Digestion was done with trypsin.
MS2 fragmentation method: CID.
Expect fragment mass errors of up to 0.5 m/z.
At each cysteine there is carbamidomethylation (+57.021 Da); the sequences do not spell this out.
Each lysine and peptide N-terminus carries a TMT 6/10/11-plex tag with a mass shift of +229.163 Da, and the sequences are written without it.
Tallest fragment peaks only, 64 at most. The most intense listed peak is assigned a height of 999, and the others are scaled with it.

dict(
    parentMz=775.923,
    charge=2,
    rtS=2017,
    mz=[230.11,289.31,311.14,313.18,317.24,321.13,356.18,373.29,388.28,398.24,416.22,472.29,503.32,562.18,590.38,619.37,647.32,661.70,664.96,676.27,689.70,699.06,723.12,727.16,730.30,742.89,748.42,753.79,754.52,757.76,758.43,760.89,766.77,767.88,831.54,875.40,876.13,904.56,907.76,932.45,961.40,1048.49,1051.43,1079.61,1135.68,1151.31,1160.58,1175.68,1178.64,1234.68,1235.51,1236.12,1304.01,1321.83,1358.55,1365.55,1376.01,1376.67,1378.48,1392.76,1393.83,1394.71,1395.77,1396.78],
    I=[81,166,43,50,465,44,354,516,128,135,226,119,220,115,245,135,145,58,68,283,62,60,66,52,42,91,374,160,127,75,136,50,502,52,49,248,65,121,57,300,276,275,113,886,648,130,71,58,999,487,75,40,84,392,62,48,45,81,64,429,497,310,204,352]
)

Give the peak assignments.
a1 at 289.31; b1 at 317.24; y3 at 373.29; a2 or y7²⁺ at 388.28; b2-H2O at 398.24; b2 at 416.22; y4 at 472.29; b3 at 503.32; a4 at 562.18; b4 at 590.38; y5 at 619.37; b5 at 647.32; y6 at 676.27; b6-H2O or y7-NH3 at 758.43; precursor-H2O²⁺ at 766.77; b7 at 875.40; y8 at 904.56; b8 at 932.45; y9 at 961.40; y10 at 1048.49; b9 at 1079.61; y11 at 1135.68; b10-H2O at 1160.58; b10 at 1178.64; y12 at 1234.68; y12 iso1 at 1235.51; b12-H2O at 1358.55; b12 at 1376.67

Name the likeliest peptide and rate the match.
SVSSGEVGFVPTR
Reliability: 99%

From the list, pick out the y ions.
y3, y4, y5, y6, y8, y9, y10, y11 and y12.

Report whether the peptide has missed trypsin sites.
No, none.

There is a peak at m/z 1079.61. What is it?
The m/z 1079.61 peak is b9, meaning the first 9 residues (SVSSGEVGF), charge 1+.